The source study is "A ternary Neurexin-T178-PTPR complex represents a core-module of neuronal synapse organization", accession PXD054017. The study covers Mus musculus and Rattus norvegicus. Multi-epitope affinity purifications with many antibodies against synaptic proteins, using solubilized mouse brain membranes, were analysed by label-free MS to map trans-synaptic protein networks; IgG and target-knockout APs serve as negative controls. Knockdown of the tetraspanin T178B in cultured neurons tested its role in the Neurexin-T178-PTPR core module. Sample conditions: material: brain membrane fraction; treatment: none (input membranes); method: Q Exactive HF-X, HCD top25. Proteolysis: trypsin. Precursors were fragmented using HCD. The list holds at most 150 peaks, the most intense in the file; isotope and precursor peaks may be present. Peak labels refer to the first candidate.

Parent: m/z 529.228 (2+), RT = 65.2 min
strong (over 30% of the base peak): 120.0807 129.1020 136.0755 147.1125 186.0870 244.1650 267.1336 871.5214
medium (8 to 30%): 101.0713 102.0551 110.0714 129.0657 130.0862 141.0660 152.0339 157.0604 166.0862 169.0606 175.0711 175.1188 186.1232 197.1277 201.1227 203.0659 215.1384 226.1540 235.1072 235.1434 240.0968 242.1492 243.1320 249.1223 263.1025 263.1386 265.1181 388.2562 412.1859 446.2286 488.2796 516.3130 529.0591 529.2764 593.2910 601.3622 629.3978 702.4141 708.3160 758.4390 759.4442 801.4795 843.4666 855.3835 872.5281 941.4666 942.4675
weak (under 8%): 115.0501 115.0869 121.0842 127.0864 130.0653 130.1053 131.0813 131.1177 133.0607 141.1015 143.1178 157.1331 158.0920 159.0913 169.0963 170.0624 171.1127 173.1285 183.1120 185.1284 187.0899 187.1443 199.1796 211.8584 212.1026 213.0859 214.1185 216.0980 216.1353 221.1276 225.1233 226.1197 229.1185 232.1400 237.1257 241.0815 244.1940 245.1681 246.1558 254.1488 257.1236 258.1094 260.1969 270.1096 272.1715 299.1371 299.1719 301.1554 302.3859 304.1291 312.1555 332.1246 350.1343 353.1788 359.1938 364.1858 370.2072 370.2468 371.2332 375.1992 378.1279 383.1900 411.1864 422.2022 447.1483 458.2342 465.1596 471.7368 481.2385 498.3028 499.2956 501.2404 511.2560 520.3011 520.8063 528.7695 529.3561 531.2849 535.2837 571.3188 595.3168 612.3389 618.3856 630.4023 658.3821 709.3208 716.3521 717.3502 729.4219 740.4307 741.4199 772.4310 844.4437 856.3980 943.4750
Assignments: 147.1125 y1, 244.1650 y2, 359.1938 y3, 446.2286 y4, 593.2910 y5, 708.3160 y6, 855.3835 y7, 203.0659 b2, 350.1343 b3, 465.1596 b4, 129.1020 y1-H2O, 130.0862 y1-NH3, 226.1540 y2-H2O, 332.1246 b3-H2O, 447.1483 b4-H2O, 175.0711 a2, 378.1279 int. DFD, 120.0807 Imm-F, 121.0842 Imm-F 13C, 130.1053 y1-H2O 13C, 245.1681 y2 13C, 709.3208 y6 13C, 856.3980 y7 13C
Putative peptide: SDFDFSDPK
Conf.: 0.99
Mods: none
Molecular formula: C47H64N10O18
Calculated monoisotopic mass: 1056.4400 Da
Bonds covered: 7 of 8
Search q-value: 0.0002
Residues the ladder does not order: S1-D2